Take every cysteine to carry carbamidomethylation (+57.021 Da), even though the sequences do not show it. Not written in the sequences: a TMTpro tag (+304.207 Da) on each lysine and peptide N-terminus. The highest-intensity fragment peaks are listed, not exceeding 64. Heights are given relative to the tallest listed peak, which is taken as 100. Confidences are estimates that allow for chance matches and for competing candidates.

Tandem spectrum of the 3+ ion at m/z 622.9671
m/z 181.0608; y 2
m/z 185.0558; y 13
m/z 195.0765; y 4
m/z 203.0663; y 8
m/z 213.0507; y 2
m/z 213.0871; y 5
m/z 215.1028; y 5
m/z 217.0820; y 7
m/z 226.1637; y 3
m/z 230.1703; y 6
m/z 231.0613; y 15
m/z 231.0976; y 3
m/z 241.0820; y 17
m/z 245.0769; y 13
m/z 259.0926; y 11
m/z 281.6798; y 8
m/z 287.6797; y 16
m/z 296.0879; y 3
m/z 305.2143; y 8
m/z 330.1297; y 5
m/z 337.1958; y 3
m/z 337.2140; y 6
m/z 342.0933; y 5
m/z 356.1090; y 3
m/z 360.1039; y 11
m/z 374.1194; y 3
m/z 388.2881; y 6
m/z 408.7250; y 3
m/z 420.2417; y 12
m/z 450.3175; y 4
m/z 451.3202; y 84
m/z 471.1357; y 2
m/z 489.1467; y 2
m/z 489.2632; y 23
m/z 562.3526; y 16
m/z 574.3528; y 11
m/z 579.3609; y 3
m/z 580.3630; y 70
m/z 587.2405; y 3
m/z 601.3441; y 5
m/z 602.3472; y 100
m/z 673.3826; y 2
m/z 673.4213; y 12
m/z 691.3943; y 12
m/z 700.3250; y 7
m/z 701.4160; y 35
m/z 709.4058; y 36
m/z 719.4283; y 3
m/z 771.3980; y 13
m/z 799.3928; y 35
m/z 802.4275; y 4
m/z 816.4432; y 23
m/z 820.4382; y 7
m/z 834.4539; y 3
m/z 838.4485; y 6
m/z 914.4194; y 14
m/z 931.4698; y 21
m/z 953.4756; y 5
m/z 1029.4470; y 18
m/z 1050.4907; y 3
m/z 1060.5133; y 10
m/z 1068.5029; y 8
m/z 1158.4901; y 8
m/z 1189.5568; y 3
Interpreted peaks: 602.3472 b3-H3PO4, 451.3202 y1, 580.3630 y2, 709.4058 y3, 799.3928 b4, 701.4160 b4-H3PO4, 816.4432 b5-H3PO4, 489.2632 b2-H3PO4, 931.4698 b6-H3PO4, 1029.4470 b6, 241.0820 internal EE-H2O, 562.3526 y2-H2O, 231.0613 internal DD, 914.4194 b5, 245.0769 internal DE, 771.3980 a4, 420.2417 b1, 691.3943 y3-H2O, 259.0926 internal EE, 360.1039 internal DDE, 1060.5133 b7-H3PO4, 203.0663 internal DD-CO, 1158.4901 b7, 305.2143 tag ion, 281.6798 y2-H2O^2+, 1068.5029 y6, 700.3250 b3, 217.0820 internal DE-CO, 820.4382 y4-H2O, 838.4485 y4, 342.0933 internal DDE-H2O, 953.4756 y5, 330.1297 internal VDD, 215.1028 internal VD, 226.1637 y1^2+, 374.1194 internal DEE, 231.0976 internal EE-CO, 587.2405 b2, 1050.4907 y6-H2O, 1189.5568 b8-H3PO4, 356.1090 internal DEE-H2O, 489.1467 internal DDEE
ID: DS(ph)LVDDEEEK (99%)
Modified residues: phosphorylation on S2 | Chemical formula: C63[13C]14H126N13[15N]4O33P | Error: +0.1 ppm | Share of listed intensity explained: 86% | Bonds covered: 9 of 9 | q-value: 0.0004

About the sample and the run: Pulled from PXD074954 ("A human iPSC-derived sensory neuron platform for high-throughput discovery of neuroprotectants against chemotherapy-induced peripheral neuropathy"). The sample was prepared from Homo sapiens. Protease used: trypsin. Fragmentation: HCD; instrument: Orbitrap Ascend.